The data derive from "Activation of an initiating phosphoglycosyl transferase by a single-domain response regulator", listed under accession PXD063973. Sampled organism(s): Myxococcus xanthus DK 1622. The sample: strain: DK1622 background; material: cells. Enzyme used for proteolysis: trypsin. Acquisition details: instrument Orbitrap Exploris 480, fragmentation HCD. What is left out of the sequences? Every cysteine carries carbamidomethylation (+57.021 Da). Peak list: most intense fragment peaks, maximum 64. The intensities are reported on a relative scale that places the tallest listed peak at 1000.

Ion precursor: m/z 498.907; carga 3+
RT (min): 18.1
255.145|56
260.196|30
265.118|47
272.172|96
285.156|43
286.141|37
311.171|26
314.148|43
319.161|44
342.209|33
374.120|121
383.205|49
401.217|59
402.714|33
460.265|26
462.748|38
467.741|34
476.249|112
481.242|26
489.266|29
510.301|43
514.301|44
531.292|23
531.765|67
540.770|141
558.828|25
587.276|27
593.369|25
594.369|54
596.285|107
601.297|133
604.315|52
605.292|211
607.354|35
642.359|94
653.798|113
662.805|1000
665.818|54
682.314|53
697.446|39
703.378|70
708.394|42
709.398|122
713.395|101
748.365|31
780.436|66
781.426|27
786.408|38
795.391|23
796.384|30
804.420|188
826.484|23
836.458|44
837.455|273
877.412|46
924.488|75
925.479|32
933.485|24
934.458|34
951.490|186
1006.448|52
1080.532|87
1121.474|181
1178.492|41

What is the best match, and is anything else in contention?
{"GIDEEFTVREDGK": "99%"}

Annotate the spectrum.
286.141 b3 | 319.161 y3 | 374.120 int(DEE) | 402.714 y7(2+) | 476.249 y8(2+) | 531.765 y9-18(2+) | 540.770 y9(2+) | 587.276 y5-17 | 596.285 y10-18(2+) | 605.292 y10(2+) | 653.798 y11-18(2+) | 662.805 y11(2+) | 703.378 y6 | 786.408 y7-18 | 804.420 y7 | 933.485 y8-18 | 934.458 y8-17 | 951.490 y8 | 1080.532 y9

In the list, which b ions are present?
b3.

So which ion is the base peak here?
For m/z 662.805, the assignment is y11(2+): the last 11 residues (DEEFTVREDGK), charge 2+.

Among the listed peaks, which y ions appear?
y3, y6, y7, y8, y9, y10 and y11.